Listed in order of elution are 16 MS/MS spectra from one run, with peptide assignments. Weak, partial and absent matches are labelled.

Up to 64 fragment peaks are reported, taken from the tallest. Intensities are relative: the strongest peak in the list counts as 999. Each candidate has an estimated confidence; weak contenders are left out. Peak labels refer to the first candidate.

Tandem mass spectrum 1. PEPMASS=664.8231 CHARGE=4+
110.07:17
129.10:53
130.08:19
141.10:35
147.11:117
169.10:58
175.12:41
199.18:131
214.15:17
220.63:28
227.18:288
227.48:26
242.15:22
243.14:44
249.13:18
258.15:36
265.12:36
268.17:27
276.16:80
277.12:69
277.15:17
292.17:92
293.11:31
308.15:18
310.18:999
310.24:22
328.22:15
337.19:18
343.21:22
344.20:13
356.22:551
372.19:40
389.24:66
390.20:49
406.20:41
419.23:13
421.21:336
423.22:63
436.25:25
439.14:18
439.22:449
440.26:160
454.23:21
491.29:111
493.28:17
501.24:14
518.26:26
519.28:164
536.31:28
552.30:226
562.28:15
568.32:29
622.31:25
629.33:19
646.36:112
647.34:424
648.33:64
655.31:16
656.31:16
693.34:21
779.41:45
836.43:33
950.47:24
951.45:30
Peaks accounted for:
  141.10 a2
  169.10 b2
  175.12 y1
  220.63 y4²⁺
  337.19 b4
  343.21 y3
  436.25 b5
  440.26 y4
  493.28 b6
  568.32 y5
  622.31 b7
  655.31 y18³⁺
  779.41 y7
  836.43 y8
  950.47 y9
Candidate: PAPAVGEAEDKENQQAANGPNQPPAR (confidence 0.90)
Calculated monoisotopic mass: 2655.2637 Da
Bonds covered: 13 of 25
Organism: Bos taurus

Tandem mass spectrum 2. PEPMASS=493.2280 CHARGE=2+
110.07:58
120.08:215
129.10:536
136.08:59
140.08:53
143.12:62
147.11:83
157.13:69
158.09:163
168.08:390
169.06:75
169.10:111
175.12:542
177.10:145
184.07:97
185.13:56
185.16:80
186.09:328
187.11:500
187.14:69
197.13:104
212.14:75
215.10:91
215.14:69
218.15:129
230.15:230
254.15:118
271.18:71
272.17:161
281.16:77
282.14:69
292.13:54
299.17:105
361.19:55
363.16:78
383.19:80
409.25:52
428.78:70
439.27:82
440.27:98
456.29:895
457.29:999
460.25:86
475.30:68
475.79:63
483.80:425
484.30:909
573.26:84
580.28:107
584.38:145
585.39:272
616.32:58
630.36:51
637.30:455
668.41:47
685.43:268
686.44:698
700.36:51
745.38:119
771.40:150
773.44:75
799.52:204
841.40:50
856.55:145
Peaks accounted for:
  120.08 imm F
  158.09 y1-NH3
  175.12 y1
  184.07 b3-H2O
  580.28 y6
  637.30 y7
  841.40 y9
Candidate: GSGFGGSFGGR (confidence 0.75); something else (confidence 0.25)

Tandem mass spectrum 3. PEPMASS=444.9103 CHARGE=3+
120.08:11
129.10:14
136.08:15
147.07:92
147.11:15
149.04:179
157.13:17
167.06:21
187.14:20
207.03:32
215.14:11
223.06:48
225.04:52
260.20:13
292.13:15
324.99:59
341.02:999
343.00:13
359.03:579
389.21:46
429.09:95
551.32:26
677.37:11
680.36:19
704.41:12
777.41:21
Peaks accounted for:
  129.10 y1-H2O
  136.08 imm Y
  147.11 y1
  260.20 y2
  551.32 y4
Candidate: SKAE[Dehydrated]AEALYQIK (confidence 0.15); SKAEAE[Dehydrated]ALYQIK (confidence 0.15); S[Dehydrated]KAEAEALYQIK (confidence 0.10); something else (confidence 0.60)
Same sequence; the site is what is uncertain.

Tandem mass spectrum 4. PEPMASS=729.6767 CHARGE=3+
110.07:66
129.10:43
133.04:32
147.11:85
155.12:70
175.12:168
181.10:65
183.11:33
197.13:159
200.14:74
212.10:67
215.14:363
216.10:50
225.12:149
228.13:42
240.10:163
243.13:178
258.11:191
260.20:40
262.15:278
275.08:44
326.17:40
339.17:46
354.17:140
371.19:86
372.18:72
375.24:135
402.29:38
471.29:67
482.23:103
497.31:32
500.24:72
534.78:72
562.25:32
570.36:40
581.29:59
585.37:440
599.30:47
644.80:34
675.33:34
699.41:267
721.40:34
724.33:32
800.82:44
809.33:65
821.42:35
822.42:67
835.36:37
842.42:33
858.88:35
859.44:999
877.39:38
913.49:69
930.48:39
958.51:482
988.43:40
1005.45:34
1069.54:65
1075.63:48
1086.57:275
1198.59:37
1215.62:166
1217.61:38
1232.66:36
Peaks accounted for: no ion series assigned
Candidate: not identified

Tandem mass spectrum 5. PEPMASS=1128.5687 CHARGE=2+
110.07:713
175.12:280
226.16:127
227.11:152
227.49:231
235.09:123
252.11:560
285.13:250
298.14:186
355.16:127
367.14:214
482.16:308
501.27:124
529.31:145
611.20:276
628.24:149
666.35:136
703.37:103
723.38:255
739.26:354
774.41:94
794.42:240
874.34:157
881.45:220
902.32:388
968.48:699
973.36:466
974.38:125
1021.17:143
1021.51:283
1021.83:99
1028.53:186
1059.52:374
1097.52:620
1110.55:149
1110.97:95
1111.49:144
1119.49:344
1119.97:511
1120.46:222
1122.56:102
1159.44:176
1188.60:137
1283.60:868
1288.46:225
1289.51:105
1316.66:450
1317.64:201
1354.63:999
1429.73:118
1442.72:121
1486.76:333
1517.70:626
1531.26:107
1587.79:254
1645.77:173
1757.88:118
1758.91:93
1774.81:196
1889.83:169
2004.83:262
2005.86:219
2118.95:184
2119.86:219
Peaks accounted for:
  175.12 y1
  298.14 b3
  529.31 y5
  703.37 y7
  774.41 y8
  794.42 y18²⁺
  1188.60 y13
  1316.66 y15
  1429.73 y16
  1486.76 y17
  1587.79 y18
  1757.88 y20
Candidate: AEPEAGLTGLGAQGGTAASSPLSGR as its M+1 isotope (confidence 0.90)
Calculated monoisotopic mass: 2254.1190 Da
Bonds covered: 11 of 24
Organism: Bos taurus

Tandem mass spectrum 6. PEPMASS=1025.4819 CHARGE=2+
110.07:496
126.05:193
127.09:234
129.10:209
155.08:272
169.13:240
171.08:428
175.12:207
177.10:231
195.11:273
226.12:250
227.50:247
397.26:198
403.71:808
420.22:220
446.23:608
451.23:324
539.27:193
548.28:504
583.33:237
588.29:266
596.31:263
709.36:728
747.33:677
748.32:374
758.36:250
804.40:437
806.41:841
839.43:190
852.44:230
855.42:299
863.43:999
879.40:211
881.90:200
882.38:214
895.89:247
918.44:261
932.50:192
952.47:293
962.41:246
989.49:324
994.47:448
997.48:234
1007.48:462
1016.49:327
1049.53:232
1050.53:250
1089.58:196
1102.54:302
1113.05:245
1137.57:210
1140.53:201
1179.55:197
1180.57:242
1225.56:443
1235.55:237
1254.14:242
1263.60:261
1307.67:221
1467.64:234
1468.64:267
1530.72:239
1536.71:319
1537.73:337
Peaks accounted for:
  110.07 imm H
  129.10 y1-H2O
  397.26 y3
  583.33 y4
  804.40 y14²⁺
  852.44 y7
  895.89 b16²⁺
  918.44 y16²⁺
  962.41 b9
  989.49 y8
  1016.49 precursor-H2O²⁺
  1225.56 y10
  1467.64 b14
  1468.64 b14 isotope
  1536.71 y13
Candidate: VDIDAPDVDVHGPDWHLK with a sodium ion in place of a proton (+21.982 Da); the site is not settled (confidence 0.90)
Organism: Bos taurus

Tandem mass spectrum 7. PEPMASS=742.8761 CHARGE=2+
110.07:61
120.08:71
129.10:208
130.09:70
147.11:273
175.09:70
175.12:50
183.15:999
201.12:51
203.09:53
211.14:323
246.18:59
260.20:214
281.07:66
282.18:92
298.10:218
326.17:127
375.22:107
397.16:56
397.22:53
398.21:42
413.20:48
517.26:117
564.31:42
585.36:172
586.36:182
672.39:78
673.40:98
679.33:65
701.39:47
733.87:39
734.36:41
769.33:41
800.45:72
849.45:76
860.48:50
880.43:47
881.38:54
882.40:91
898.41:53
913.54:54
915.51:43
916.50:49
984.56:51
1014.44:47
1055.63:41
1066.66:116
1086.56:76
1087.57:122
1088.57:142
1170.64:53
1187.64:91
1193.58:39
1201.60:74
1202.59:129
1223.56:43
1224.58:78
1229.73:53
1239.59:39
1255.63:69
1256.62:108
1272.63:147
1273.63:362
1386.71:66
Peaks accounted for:
  110.07 imm H
  129.10 y1-H2O
  130.09 y1-NH3
  147.11 y1
  246.18 y2
  298.10 b2
  375.22 y3
  397.16 b3
  733.87 precursor-H2O²⁺
  734.36 precursor-NH3²⁺
  769.33 b7
  860.48 y8
  882.40 b8
  1088.57 y10
  1170.64 y11-NH3
  1187.64 y11
  1239.59 b11
Candidate: C[Carbamidomethyl]HVDLSGIVEEVK (confidence 0.75); something else (confidence 0.25)

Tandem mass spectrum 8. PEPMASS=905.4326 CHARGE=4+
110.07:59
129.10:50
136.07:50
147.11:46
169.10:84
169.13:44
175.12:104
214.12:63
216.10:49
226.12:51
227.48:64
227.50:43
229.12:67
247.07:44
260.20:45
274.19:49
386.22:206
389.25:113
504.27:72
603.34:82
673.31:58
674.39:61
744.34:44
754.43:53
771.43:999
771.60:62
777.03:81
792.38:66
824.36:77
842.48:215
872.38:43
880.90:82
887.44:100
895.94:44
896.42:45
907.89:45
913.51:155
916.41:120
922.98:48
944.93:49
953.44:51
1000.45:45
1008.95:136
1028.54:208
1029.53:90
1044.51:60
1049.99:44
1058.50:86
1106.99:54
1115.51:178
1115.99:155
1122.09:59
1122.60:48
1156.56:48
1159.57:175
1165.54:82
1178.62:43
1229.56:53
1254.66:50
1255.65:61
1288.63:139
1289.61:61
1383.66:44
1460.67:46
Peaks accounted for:
  110.07 imm H
  169.10 internal-AP
  175.12 y1
  214.12 internal-VN
  226.12 b2-NH3
  229.12 internal-VE
  247.07 internal-MD
  386.22 y7²⁺
  389.25 y3
  504.27 y4
  603.34 y5
  674.39 y6
  771.43 y7
  777.03 b20³⁺
  792.38 y15-NH3²⁺
  824.36 b13²⁺
  842.48 y8
  872.38 b14-NH3²⁺
  880.90 b14²⁺
  907.89 b15-NH3²⁺
  913.51 y9
  916.41 b15²⁺
  944.93 b16²⁺
  1000.45 b17-NH3²⁺
  1008.95 b17²⁺
  1028.54 y10
  1049.99 b18-NH3²⁺
  1058.50 b18²⁺
  1106.99 b19-NH3²⁺
  1115.51 b19²⁺
  1156.56 b20-NH3²⁺
  1159.57 y11
  1229.56 b21²⁺
  1288.63 y12
Candidate: KNHEEEM[Oxidation]KEFSNQLAGQVNVEMDAAPAVDLTR as its M+2 isotope (confidence 0.95)
Calculated monoisotopic mass: 3615.6934 Da
Bonds covered: 18 of 31
Organism: Bos taurus

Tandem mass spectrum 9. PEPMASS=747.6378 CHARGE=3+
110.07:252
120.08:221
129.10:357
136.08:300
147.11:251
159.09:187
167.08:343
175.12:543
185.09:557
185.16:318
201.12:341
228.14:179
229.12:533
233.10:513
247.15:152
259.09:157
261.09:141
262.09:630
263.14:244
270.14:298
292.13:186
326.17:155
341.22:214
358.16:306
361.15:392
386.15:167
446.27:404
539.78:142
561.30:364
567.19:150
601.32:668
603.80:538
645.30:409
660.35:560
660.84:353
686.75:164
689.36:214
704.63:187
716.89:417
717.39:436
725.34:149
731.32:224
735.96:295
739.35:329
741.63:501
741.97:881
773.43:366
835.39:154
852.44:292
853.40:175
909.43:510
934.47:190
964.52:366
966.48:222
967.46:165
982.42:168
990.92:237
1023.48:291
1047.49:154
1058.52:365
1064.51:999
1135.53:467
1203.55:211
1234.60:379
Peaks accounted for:
  120.08 imm F
  136.08 imm Y
  175.12 y1
  233.10 a2
  261.09 b2
  446.27 y4
  561.30 y5
  689.36 y6
  704.63 y18³⁺
  731.32 y13²⁺
  741.63 precursor-H2O³⁺
  741.97 precursor-NH3³⁺
  835.39 y7-NH3
  852.44 y7
  982.42 y17-NH3²⁺
  990.92 y17²⁺
Candidate: EMEENFSVEAANYQDTIGR and a calcium ion in place of two protons (+37.947 Da), position not fixed by the fragments (confidence 0.40); something else (confidence 0.60)

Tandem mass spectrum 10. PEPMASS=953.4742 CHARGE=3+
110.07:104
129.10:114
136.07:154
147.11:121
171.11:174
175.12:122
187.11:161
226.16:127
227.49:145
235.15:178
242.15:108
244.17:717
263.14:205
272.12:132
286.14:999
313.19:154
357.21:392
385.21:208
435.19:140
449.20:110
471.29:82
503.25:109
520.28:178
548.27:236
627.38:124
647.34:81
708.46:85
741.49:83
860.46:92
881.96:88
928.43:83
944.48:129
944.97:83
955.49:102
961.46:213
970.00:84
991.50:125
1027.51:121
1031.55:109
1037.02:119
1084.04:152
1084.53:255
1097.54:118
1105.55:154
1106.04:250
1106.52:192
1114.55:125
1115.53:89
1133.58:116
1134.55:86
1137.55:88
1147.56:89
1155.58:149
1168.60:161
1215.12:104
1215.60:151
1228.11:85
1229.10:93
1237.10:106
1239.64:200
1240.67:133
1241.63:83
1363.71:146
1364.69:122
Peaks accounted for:
  110.07 imm H
  129.10 y1-H2O
  136.07 imm Y
  147.11 y1
  171.11 b2
  226.16 y2-H2O
  244.17 y2
  272.12 internal-GDV
  286.14 b3
  357.21 a4
  385.21 b4
  435.19 internal-GDVY
  471.29 y4
  520.28 a5
  548.27 b5
  627.38 y6
  647.34 b6
  1031.55 y10
  1105.55 y21²⁺
  1106.52 b21-H2O²⁺
  1115.53 b21²⁺
  1168.60 y11
  1228.11 y23-NH3²⁺
  1239.64 y12
Candidate: LGDVYVN[Deamidated]DAFGTAHRAHSSMVGVNLPK as its M+2 isotope (confidence 0.85); something else (confidence 0.15)
Calculated monoisotopic mass: 2855.4025 Da
Bonds covered: 12 of 26
Organism: Bos taurus

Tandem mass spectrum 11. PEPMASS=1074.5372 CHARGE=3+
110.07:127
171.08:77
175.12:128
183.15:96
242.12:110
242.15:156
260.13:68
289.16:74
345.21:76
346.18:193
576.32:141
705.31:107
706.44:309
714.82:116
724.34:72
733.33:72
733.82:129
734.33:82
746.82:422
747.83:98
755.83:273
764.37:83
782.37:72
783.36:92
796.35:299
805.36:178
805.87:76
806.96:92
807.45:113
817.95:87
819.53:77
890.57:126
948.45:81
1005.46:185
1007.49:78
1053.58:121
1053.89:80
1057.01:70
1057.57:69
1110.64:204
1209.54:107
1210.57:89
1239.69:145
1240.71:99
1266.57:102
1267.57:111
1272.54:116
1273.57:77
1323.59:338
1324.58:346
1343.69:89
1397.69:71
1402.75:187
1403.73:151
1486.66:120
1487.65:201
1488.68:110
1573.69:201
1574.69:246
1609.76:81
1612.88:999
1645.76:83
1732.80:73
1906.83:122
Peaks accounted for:
  110.07 imm H
  175.12 y1
  242.12 b3-H2O
  260.13 b3
  345.21 y6-NH3²⁺
  705.31 b14²⁺
  706.44 y6
  734.33 b7
  746.82 b15-H2O²⁺
  755.83 b15²⁺
  796.35 b16-H2O²⁺
  805.36 b16²⁺
  806.96 y14²⁺
  807.45 y14²⁺ isotope
  819.53 y7
  890.57 y8
  1110.64 y10
  1239.69 y11
  1272.54 b13
  1402.75 y12
  1612.88 y14
Candidate: TTGIVM[Oxidation]DSGDGVTHTVPIYEGYALPHAILR with a sodium ion in place of a proton (+21.982 Da); the site is not settled (confidence 0.40); something else (confidence 0.60)

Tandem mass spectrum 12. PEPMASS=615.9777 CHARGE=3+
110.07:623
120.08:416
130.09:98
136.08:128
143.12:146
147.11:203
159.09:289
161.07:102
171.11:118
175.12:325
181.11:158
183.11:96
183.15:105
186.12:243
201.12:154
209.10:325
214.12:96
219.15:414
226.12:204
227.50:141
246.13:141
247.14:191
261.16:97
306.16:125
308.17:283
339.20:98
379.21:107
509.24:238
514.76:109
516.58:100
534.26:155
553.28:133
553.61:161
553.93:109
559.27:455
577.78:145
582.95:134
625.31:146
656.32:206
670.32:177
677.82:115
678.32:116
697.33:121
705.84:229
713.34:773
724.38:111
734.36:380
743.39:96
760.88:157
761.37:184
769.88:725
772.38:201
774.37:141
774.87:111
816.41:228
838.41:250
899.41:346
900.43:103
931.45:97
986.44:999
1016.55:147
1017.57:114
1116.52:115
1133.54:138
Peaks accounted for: no ion series assigned
Candidate: no reliable match

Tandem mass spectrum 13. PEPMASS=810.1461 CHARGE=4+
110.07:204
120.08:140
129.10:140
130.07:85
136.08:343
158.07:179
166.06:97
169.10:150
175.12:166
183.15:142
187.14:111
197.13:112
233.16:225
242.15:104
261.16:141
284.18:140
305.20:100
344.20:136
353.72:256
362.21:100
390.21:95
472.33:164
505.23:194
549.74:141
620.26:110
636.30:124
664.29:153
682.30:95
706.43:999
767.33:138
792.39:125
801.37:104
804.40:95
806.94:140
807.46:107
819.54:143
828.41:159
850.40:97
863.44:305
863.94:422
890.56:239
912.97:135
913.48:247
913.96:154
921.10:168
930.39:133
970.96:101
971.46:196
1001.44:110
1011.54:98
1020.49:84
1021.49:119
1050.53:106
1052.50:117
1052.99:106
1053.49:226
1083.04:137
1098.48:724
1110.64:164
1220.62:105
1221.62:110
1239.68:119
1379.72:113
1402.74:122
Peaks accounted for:
  120.08 imm F
  136.08 imm Y
  175.12 y1
  390.21 y3
  505.23 y4
  549.74 y9²⁺
  620.26 y5
  767.33 y6
  913.96 b17²⁺
  930.39 y7
  1001.44 y8
  1021.49 b9
  1098.48 y9
Candidate: MKETAEAFLGYTVTNAVITVPAYFN[Deamidated]DSQR (confidence 0.90)
Calculated monoisotopic mass: 3236.5700 Da
Bonds covered: 10 of 28
Organism: Bos taurus

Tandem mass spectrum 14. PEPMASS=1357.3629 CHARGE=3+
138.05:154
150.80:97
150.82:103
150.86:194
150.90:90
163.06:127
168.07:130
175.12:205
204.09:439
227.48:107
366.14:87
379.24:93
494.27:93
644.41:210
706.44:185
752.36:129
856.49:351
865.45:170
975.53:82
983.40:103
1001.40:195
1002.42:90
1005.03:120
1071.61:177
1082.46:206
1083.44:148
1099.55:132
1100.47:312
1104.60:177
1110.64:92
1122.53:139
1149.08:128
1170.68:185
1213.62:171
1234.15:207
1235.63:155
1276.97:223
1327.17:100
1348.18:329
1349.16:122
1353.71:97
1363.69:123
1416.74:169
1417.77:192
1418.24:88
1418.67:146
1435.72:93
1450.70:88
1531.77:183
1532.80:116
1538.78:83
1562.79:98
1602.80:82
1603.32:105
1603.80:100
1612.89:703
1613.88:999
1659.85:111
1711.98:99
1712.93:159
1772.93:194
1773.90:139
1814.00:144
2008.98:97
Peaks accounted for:
  175.12 y1
  379.24 b3
  494.27 b4
  644.41 y6
  752.36 b6
  856.49 y8
  865.45 b7
  1005.03 y18²⁺
  1071.61 y10
  1099.55 b18²⁺
  1122.53 b9
  1149.08 b19²⁺
  1170.68 y11
  1235.63 b10
  1327.17 b22²⁺
  1353.71 y24²⁺
  1363.69 b11
  1416.74 y13
  1531.77 y14
  1538.78 y27²⁺
  1562.79 b13
  1602.80 y28²⁺
  1772.93 y16
Candidate: KLHDEEIQELQAQIQEQHVQIDMDVSKPDLTAALR as its M+1 isotope (confidence 0.98)
Calculated monoisotopic mass: 4068.0586 Da
Bonds covered: 19 of 34
Organism: Bos taurus

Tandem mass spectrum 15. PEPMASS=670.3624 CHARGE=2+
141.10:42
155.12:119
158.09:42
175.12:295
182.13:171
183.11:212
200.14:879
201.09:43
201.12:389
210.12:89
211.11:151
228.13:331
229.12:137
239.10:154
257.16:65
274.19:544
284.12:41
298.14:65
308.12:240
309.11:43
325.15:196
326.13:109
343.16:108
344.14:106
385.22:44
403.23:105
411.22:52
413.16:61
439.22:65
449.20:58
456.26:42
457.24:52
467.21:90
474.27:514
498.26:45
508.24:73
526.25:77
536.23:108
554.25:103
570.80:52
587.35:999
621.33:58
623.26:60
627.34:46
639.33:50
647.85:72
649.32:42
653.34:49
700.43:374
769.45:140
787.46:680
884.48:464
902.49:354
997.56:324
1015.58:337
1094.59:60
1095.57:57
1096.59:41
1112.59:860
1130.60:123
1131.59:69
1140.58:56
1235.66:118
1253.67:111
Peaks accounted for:
  158.09 y1-NH3
  175.12 y1
  183.11 internal-SI-H2O
  200.14 a2
  201.09 internal-AE
  201.12 internal-SI
  210.12 b2-H2O
  211.11 b2-NH3
  228.13 b2
  229.12 internal-LD
  257.16 y2-NH3
  274.19 y2
  308.12 b3-NH3
  325.15 b3
  326.13 internal-D[Dehydrated]LD
  385.22 y3-H2O
  403.23 y3
  413.16 internal-D[Dehydrated]LDS
  456.26 y4-H2O
  457.24 y4-NH3
  474.27 y4
  536.23 b5-NH3
  587.35 y5
  623.26 b6-NH3
  700.43 y6
  769.45 y7-H2O
  787.46 y7
  884.48 y8-H2O
  902.49 y8
  997.56 y9-H2O
  1015.58 y9
  1094.59 y10-H2O
  1095.57 y10-NH3
  1112.59 y10
Candidate: NLD[Dehydrated]LDSIIAEVR (confidence 0.60); NLDLD[Dehydrated]SIIAEVR (confidence 0.25); something else (confidence 0.15)
Same sequence; the site is what is uncertain.
Organism: Bos taurus

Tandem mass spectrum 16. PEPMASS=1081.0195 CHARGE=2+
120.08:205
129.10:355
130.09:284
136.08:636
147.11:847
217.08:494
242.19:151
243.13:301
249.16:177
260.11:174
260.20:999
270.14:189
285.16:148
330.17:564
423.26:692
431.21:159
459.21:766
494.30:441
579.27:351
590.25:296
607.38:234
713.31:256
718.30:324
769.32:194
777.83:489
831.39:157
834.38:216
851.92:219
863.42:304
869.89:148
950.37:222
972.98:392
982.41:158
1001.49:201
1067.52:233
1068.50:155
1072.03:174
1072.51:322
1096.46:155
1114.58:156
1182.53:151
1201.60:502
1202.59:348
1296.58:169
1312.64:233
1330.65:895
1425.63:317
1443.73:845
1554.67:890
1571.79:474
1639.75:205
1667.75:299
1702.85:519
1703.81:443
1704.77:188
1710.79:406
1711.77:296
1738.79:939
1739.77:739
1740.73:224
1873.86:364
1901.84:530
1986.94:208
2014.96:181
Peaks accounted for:
  129.10 y1-H2O
  130.09 y1-NH3
  136.08 imm Y
  147.11 y1
  217.08 b2
  242.19 y2-H2O
  243.13 internal-LE
  260.11 internal-MQ
  260.20 y2
  330.17 b3
  423.26 y3
  431.21 a4
  459.21 b4
  494.30 y4
  590.25 b5
  607.38 y5
  718.30 b6
  831.39 b7
  851.92 y14²⁺
  972.98 y16²⁺
  982.41 b8
  1072.03 precursor-H2O²⁺
  1072.51 precursor-NH3²⁺
  1182.53 b10
  1296.58 b11
  1312.64 y11-H2O
  1330.65 y11
  1425.63 b12
  1443.73 y12
  1554.67 b13
  1571.79 y13
  1639.75 a14
  1667.75 b14
  1702.85 y14
  1710.79 a15
  1738.79 b15
  1873.86 a16
  1901.84 b16
  1986.94 a17
  2014.96 b17
Candidate: TDLEMQIESLNEELAYLK with a sodium ion in place of a proton (+21.982 Da); the site is not settled (confidence 0.90)

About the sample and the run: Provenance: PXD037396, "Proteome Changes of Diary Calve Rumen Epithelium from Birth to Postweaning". The analysed material came from Bos taurus. Conditions of this sample: strain: Holstein; material: rumen epithelium. Enzymatic digestion was performed using trypsin. Note that the data were acquired on Q Exactive HF with HCD fragmentation.